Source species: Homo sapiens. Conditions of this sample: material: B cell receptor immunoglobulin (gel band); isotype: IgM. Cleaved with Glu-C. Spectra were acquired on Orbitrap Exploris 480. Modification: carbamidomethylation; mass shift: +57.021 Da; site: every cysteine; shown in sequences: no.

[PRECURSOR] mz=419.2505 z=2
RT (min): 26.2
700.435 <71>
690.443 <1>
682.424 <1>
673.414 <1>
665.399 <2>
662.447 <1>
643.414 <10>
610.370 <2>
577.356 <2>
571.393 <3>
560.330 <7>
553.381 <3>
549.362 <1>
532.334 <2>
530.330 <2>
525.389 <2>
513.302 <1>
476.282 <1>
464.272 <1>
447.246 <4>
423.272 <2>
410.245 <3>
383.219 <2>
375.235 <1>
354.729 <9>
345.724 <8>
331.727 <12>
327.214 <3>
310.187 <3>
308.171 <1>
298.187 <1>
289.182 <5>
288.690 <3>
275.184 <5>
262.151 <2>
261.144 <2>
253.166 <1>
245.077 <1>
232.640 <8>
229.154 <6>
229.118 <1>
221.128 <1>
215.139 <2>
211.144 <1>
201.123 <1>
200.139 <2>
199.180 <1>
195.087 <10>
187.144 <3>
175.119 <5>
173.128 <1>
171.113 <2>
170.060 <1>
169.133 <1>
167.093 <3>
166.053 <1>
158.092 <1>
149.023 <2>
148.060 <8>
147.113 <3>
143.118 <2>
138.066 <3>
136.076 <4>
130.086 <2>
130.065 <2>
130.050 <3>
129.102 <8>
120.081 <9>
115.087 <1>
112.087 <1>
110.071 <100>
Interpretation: HGIRLLE, secure
Calculated monoisotopic mass: 836.4868 Da; Intensity explained: 69%; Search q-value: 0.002; Order not shown by the fragments: none
Peak assignments: 148.060 y1 +E, 261.144 y2 +L, 530.330 y4 +RL, 643.414 y5 +I, 700.435 y6 +G, 195.087 b2 +HG, 308.171 b3 +I, 464.272 b4 +R, 232.640 b4²⁺, 577.356 b5 +L, 289.182 b5²⁺, 690.443 b6 +L, 345.724 b6²⁺, 130.050 y1-H2O, 513.302 y4-NH3, 682.424 y6-H2O, 447.246 b4-NH3, 560.330 b5-NH3, 673.414 b6-NH3, 167.093 a2, 549.362 a5, 662.447 a6, 410.245 precursor-H2O²⁺, 143.118 int(GI-CO), 171.113 int(GI), 327.214 int(GIR), 110.071 imm(H), 112.087 imm(R-NH3)